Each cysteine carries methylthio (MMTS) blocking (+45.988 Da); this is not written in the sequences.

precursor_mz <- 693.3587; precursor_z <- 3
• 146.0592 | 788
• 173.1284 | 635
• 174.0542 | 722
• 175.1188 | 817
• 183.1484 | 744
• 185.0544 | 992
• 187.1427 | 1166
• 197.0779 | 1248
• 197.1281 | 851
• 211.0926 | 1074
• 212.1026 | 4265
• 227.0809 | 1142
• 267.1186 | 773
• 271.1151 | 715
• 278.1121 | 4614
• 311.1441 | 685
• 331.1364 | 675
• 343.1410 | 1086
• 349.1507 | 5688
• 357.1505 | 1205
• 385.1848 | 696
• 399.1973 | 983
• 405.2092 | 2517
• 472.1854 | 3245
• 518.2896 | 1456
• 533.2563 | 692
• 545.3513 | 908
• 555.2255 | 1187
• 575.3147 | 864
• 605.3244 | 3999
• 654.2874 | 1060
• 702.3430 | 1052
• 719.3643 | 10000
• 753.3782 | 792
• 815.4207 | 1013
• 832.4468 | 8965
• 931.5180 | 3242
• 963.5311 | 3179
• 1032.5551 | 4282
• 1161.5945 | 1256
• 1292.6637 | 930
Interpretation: SW(kyn)ALLPNMETVLNSLTER
Estimated probability: 90%
Mods: oxidation to kynurenine on W2
Molecular formula: C90H148N24O30S
Error: +1.4 ppm
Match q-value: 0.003
Protein's organism: Saccharomyces cerevisiae
Measured neutral mass: 2077.054 Da
Stretches of unproven order: S1-W2, P6-N7, T16-E17
Explained peaks: 175.1188 is y1; 212.1026 is internal-PN; 278.1121 is b2; 331.1364 is b3-H2O; 343.1410 is internal-PNM; 349.1507 is b3; 405.2092 is y3; 472.1854 is internal-PNME; 518.2896 is y4; 575.3147 is b5; 605.3244 is y5; 702.3430 is y6-NH3; 719.3643 is y6; 815.4207 is y7-NH3; 832.4468 is y7; 931.5180 is y8; 1032.5551 is y9; 1161.5945 is y10; 1292.6637 is y11

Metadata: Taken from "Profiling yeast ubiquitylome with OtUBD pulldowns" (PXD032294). Material from Saccharomyces cerevisiae was analysed. Sample conditions: material: whole cell lysate, affinity pulldown eluate; medium: YPD; time: mid-exponential phase. The digesting enzyme was trypsin. Instrument = Q Exactive.